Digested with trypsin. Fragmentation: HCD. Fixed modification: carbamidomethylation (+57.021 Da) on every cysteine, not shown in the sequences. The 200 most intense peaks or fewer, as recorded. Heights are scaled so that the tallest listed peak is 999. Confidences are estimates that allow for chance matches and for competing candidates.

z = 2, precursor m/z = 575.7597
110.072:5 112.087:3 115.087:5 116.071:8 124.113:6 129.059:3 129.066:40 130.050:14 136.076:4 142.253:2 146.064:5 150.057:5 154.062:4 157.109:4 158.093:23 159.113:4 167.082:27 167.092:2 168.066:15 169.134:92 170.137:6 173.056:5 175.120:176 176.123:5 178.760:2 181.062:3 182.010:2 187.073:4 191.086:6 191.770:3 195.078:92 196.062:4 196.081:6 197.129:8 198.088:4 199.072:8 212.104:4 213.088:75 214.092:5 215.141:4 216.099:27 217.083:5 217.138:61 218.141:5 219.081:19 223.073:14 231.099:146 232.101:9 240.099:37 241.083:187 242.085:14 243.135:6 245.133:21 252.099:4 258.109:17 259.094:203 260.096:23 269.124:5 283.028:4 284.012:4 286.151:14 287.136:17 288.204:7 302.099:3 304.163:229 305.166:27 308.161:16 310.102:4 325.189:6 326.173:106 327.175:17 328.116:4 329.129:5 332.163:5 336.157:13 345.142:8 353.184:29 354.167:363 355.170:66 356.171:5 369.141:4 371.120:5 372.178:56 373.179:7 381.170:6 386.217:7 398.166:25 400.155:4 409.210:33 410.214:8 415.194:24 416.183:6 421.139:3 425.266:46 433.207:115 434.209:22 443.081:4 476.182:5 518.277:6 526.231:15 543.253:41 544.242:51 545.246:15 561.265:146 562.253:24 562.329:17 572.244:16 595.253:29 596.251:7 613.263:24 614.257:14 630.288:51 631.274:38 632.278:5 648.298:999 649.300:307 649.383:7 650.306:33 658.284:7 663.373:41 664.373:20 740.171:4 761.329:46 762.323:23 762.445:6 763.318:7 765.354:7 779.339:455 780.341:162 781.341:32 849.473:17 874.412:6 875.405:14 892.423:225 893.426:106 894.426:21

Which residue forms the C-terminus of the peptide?
Residue: arginine (R).

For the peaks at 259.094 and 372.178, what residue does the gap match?
Difference 113.084, in line with leucine or isoleucine (L/I) (residue mass 113.084).

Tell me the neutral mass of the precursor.
1149.505 Da, found by subtracting 1.00728 from the m/z and multiplying the difference by 2.

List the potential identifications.
- EQ(+0.98)LMSQEER: 99%

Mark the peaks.
| m/z | ion |
|---|---|
| 112.087 | imm R-NH3 |
| 157.109 | y1-H2O |
| 158.093 | y1-NH3 |
| 175.120 | y1 |
| 176.123 | y1 isotope |
| 191.086 | int MS-CO |
| 198.088 | int SQ-H2O |
| 215.141 | int Q(+0.98)L-CO |
| 216.099 | int SQ |
| 217.138 | int LM-CO |
| 218.141 | int LM-CO isotope |
| 219.081 | int MS |
| 231.099 | a2 |
| 232.101 | a2 isotope |
| 240.099 | int QE-H2O |
| 241.083 | b2-H2O |
| 242.085 | b2-H2O isotope |
| 243.135 | int Q(+0.98)L |
| 245.133 | int LM |
| 258.109 | int QE |
| 259.094 | b2 |
| 260.096 | b2 isotope |
| 286.151 | y2-H2O |
| 287.136 | y2-NH3 |
| 304.163 | y2 |
| 305.166 | y2 isotope |
| 332.163 | int LMS |
| 345.142 | int SQE |
| 354.167 | b3-H2O |
| 355.170 | b3-H2O isotope |
| 356.171 | b3-H2O 2nd isotope |
| 372.178 | b3 |
| 373.179 | b3 isotope |
| 381.170 | y6-H2O++ |
| 415.194 | y3-H2O |
| 416.183 | y3-NH3 |
| 433.207 | y3 |
| 434.209 | y3 isotope |
| 476.182 | int MSQE |
| 543.253 | y4-H2O |
| 544.242 | y4-NH3 |
| 545.246 | y4-NH3 isotope |
| 561.265 | y4 |
| 572.244 | b5-H2O |
| 630.288 | y5-H2O |
| 631.274 | y5-NH3 |
| 632.278 | y5-NH3 isotope |
| 648.298 | y5 |
| 649.300 | y5 isotope |
| 650.306 | y5 2nd isotope |
| 761.329 | y6-H2O |
| 779.339 | y6 |
| 780.341 | y6 isotope |
| 781.341 | y6 2nd isotope |
| 874.412 | y7-H2O |
| 892.423 | y7 |
| 893.426 | y7 isotope |
| 894.426 | y7 2nd isotope |

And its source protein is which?
Guanine nucleotide-binding protein-like 1 (GNL1, P36915), residues 142 to 150.

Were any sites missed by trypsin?
The peptide contains none.

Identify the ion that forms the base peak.
m/z 648.298: y5, the last 5 residues (SQEER), charge 1+.